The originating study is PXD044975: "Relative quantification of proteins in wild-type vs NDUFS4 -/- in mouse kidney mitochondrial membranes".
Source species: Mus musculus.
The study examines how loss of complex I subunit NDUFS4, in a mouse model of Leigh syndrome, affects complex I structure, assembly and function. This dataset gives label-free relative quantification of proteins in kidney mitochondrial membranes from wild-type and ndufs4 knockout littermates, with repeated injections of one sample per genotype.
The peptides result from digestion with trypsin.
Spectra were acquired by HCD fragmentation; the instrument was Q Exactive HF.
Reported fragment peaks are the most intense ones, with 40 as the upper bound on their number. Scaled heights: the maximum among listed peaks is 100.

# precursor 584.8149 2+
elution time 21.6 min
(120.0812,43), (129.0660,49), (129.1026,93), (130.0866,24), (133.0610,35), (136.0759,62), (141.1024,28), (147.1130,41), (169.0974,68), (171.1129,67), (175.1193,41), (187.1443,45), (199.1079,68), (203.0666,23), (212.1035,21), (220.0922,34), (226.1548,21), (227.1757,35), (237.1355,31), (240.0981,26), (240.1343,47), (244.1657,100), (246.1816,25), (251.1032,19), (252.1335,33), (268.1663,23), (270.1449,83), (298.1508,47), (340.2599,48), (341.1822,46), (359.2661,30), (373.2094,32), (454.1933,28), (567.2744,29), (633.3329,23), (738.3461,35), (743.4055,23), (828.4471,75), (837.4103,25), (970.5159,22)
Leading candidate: TPAAPESGTIPK [confident]
Precursor mass error: +1.4 ppm
Backbone bonds with an ion: 6 of 11
Source protein: Alkyldihydroxyacetonephosphate synthase, peroxisomal (Agps, Q8C0I1)
Residues: 61-72
Protein's organism: Mus musculus
Precursor neutral mass: 1167.615 Da
Stretches of unproven order: T1-P2, P5-E6, S7-I10
Fragment annotation:
* 129.1026 = y(1)-H2O
* 130.0866 = y(1)-NH3
* 147.1130 = y(1)
* 171.1129 = a(2)
* 199.1079 = b(2)
* 226.1548 = y(2)-H2O
* 240.1343 = internal PAA
* 244.1657 = y(2)
* 252.1335 = b(3)-H2O
* 270.1449 = b(3)
* 341.1822 = b(4)
* 567.2744 = b(6)
* 828.4471 = y(8)
* 970.5159 = y(10)